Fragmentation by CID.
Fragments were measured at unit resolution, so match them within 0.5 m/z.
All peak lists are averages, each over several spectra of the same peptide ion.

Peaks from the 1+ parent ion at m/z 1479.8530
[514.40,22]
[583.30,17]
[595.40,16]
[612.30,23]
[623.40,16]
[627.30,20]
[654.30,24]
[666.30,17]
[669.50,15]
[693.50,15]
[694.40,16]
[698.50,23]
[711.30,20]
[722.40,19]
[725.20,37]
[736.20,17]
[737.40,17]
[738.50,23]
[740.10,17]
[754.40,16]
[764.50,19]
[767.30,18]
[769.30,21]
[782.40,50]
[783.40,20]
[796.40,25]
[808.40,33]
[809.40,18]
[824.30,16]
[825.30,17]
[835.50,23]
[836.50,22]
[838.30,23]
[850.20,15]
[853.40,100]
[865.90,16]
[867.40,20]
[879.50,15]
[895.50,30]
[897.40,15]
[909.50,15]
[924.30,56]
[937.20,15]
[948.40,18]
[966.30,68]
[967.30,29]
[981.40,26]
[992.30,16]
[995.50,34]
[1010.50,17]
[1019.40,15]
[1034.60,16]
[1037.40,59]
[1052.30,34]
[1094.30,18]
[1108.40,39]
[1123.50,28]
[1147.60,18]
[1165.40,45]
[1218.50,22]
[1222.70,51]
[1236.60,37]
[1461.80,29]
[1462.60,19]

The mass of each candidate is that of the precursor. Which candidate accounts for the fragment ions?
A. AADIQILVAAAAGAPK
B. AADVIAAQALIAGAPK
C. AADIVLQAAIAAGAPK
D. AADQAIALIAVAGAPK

Candidate C: AADIVLQAAIAAGAPK. The counts of b and y ions that match are 12 for A, 11 for B, 16 for C and 8 for D.

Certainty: very high, 99%
Annotation: 583.30 = b6, 627.30 = y7, 711.30 = b7, 754.40 = a8, 769.30 = y9, 782.40 = b8, 783.40 = b8+i, 825.30 = a9, 835.50 = b9-18, 853.40 = b9, 897.40 = y10, 948.40 = b10-18, 966.30 = b10, 967.30 = b10+i, 1010.50 = y11, 1019.40 = b11-18, 1037.40 = b11, 1108.40 = b12, 1147.60 = b13-18, 1165.40 = b13, 1218.50 = b14-18, 1222.70 = y13, 1236.60 = b14, 1461.80 = parent-18